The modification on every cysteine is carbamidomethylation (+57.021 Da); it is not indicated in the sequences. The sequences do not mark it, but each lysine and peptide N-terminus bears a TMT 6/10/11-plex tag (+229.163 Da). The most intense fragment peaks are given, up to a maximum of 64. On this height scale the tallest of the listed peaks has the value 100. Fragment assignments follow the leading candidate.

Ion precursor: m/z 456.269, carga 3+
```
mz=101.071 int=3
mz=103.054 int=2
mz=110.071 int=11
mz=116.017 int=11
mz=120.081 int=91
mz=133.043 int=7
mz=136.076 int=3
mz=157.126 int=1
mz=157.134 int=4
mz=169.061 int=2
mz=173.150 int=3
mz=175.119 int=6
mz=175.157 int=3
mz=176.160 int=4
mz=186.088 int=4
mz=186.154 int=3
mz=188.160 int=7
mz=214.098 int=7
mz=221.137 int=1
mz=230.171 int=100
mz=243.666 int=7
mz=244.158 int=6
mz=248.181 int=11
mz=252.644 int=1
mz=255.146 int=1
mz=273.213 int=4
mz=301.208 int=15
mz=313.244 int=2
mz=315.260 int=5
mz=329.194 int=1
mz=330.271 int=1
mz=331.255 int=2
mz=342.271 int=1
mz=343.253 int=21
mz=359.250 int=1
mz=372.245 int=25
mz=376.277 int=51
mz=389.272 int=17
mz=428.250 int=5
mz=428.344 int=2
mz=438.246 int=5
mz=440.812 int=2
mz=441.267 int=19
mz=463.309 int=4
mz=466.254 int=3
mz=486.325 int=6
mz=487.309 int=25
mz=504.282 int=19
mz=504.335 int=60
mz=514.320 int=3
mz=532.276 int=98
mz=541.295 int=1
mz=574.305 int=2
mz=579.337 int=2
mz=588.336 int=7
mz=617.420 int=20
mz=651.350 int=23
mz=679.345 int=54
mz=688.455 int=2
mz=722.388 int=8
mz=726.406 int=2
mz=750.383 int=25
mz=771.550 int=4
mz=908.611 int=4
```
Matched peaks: [(101.071, "Q immonium"), (120.081, "F immonium"), (133.043, "C(cam) immonium"), (230.171, "cleaved tag"), (244.158, "y2-NH3++"), (273.213, "a1"), (301.208, "b1"), (359.250, "y1-NH3"), (372.245, "b2"), (376.277, "y1"), (486.325, "y2-H2O"), (487.309, "y2-NH3"), (504.282, "a3"), (504.335, "y2"), (532.276, "b3"), (617.420, "y3"), (651.350, "a4"), (679.345, "b4"), (688.455, "y4"), (722.388, "a5"), (750.383, "b5")]
Best hit: AACFAIQK
ID confidence: 0.99
Chemical formula: C56[13C]8H105N13[15N]2O15S | Bond coverage: 7 of 7 | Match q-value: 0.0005 | Source protein: Serine palmitoyltransferase 1 (SPTLC1, O15269) | Position in protein: 190-197 | Stretches of unproven order: none

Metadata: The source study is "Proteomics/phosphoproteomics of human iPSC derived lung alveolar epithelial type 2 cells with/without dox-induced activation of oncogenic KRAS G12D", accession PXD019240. organism=Homo sapiens. Conditions of this sample: strain: iPSC line with NKX2-1 GFP and SFTPC tdTomato reporters; material: iPSC-derived alveolar epithelial type 2 cells; genotype: doxycycline-inducible KRAS G12D in AAVS1; extract: whole proteome; tmt mix: doxycycline vs vehicle. The sample was digested using trypsin. The instrument used was Q Exactive HF-X. Processing: isotope clusters collapsed and converted to charge 1; other peaks left as measured.